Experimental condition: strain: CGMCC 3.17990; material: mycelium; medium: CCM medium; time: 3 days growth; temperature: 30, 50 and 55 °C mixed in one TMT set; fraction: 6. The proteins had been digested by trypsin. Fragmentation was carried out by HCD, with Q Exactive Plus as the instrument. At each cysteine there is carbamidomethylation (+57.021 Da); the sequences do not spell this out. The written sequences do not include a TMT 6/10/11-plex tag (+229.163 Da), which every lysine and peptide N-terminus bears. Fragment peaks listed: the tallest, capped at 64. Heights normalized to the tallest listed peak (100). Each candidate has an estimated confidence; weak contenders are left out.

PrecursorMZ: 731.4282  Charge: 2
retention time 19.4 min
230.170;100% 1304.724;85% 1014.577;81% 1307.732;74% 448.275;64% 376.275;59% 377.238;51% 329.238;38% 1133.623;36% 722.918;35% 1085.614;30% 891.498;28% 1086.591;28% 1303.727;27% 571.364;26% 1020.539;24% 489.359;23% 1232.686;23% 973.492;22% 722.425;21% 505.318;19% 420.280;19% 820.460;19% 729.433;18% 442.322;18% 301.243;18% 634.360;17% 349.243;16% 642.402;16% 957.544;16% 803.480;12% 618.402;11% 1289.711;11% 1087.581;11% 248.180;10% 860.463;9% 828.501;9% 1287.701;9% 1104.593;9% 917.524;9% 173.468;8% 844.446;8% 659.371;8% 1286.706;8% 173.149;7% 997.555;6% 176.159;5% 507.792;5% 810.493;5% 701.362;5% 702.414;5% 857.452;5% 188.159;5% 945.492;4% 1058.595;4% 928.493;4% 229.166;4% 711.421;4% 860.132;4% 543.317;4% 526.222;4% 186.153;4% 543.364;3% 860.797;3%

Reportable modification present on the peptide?
No, nothing to report.

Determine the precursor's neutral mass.
In daltons, 1460.842, from (m/z − 1.00728) × 2.

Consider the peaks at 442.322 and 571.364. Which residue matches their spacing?
The gap is 129.042, which matches glutamate (E), residue mass 129.043.

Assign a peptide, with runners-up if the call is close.
VLEASVEEK
Certainty: near certain, 99%
Alternative assignments: none in contention

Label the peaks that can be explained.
{"230.170": "cleaved tag", "301.243": "a1", "329.238": "b1", "376.275": "y1", "442.322": "b2", "505.318": "y2", "543.364": "a3", "571.364": "b3", "634.360": "y3", "642.402": "b4", "711.421": "b5-18", "722.425": "prec-18^2", "722.918": "prec-17^2", "729.433": "b5", "810.493": "b6-18", "820.460": "y5", "828.501": "b6", "891.498": "y6", "957.544": "b7", "1020.539": "y7", "1058.595": "a8", "1086.591": "b8", "1133.623": "y8"}

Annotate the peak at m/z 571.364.
That's b3 at m/z 571.364, in other words the first 3 residues (VLE), charge 1+.

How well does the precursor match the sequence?
From the calculated m/z, 731.4319, an error of -5.0 ppm follows.

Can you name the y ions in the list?
y1, y2, y3, y5, y6, y7 and y8.

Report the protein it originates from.
Uncharacterized protein (CTHT_0011630, G0S0Y0, Chaetomium thermophilum), residues 76 to 84.